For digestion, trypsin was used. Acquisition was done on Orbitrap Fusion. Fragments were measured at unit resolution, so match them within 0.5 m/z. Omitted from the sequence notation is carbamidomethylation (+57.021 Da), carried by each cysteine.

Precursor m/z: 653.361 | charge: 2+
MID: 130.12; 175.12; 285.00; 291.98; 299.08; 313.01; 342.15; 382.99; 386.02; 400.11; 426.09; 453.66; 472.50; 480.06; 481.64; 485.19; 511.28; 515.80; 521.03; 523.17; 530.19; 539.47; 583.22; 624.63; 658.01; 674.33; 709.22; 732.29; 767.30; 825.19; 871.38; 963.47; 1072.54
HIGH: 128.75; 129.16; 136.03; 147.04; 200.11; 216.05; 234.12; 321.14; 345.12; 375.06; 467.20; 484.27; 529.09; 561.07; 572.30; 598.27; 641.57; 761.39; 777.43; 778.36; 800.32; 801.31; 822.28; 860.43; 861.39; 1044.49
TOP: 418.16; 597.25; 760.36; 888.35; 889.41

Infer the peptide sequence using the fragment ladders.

The uncharged mass of the precursor at m/z 653.361 (2+) is 1304.707 Da.

The y ladder begins at 19.018 (water plus a proton) and is read from the C-terminus:
y1 147.04: +128.02 = K/Q
y2 234.12: +87.08 = S
y3 321.14: +87.02 = S
y4 418.16: +97.02 = P
y6 709.22: +291.06 = a mass that would fit C(+57.02) + M, or K/Q + Y
y7 822.28: +113.06 = L/I
What is left from the last y ion to MH+: 483.43 = a gap (residues unknown)

b series | from N-terminus | start H+ (1.007):
b(n) 484.27: +483.26 = a gap (residues unknown)
b(n) 597.25: +112.98 = L/I
b(n) 760.36: +163.11 = Y
b(n) 888.35: +127.99 = K/Q
b(n) 1072.54: +184.19 = a mass that would fit A + L/I, or P + S
Going from the last b ion to the whole peptide (MH+ minus water): 215.16 = a mass that would fit K/Q + S, or N + T

These steps get as far as <gap 483.26>LY(K/Q)PSS(K/Q), leaving the gaps open. Any L could be I.

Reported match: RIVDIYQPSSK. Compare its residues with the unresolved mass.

RIVD weighs 483.281, for the gap of 483.26.
Total: 1304.709 Da calculated, 1304.707 Da from the precursor.

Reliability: 0.99
Assigned peaks:
136.03  imm(Y)
147.04  y1
216.05  y2-H2O
234.12  y2
321.14  y3
400.11  y4-H2O
418.16  y4
467.20  b4-NH3
484.27  b4
485.19  b4 isotope
597.25  b5
598.27  b5 isotope
709.22  y6
760.36  b6
761.39  b6 isotope
822.28  y7
860.43  a7
871.38  b7-NH3
888.35  b7
889.41  b7 isotope
1044.49  a9
1072.54  b9